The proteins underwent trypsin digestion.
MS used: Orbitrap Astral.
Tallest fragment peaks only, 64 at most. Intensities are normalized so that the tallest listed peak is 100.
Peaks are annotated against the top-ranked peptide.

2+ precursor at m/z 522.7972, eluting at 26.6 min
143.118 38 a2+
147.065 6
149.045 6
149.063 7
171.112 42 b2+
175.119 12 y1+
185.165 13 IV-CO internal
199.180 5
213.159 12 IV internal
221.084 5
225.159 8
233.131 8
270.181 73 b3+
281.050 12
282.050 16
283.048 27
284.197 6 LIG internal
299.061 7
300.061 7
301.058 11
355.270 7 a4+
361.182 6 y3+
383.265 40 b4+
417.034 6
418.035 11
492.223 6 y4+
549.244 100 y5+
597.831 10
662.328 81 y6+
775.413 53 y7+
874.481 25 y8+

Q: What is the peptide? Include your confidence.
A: GIVLIGMGER (confidence 0.99)